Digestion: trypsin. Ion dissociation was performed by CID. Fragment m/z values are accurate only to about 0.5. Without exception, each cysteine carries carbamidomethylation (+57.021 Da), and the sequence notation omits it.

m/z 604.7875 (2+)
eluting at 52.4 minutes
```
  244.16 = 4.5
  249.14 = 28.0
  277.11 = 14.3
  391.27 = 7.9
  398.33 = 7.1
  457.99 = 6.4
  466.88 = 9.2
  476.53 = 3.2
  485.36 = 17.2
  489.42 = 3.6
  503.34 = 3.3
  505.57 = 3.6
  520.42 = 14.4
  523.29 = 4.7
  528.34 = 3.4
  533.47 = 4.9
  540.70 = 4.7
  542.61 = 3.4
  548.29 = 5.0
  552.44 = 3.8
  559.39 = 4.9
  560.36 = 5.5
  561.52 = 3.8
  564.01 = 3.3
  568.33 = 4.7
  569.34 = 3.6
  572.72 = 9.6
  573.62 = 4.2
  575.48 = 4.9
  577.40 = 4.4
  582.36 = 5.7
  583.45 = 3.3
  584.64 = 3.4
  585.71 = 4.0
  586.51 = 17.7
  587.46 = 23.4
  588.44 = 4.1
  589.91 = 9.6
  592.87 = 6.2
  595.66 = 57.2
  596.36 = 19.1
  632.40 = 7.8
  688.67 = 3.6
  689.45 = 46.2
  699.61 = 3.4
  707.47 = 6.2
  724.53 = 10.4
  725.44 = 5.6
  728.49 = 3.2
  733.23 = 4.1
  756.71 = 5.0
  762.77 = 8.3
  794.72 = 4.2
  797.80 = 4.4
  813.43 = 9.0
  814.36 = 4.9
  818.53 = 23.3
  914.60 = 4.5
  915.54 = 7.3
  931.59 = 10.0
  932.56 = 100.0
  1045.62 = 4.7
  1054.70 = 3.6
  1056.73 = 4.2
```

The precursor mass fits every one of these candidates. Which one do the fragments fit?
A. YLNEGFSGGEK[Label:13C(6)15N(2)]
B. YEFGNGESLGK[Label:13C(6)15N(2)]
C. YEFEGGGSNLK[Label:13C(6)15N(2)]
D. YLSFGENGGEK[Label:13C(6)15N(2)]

The answer is A, YLNEGFSGGEK[Label:13C(6)15N(2)]. Ion types: b and y; matched: 15 for A, 4 for B, 5 for C and 8 for D.

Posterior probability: 0.99
Peak labels: 249.14: a2 | 277.11: b2 | 391.27: b3 | 398.33: y4 | 466.88: y9²⁺ | 485.36: y5 | 503.34: b4-NH3 | 520.42: b4 | 559.39: b5-H2O | 560.36: b5-NH3 | 577.40: b5 | 595.66: prec-H2O²⁺ | 632.40: y6 | 689.45: y7 | 707.47: b6-NH3 | 724.53: b6 | 725.44: b6 iso1 | 818.53: y8 | 914.60: y9-H2O | 915.54: y9-NH3 | 932.56: y9 | 1045.62: y10 | 1054.70: b10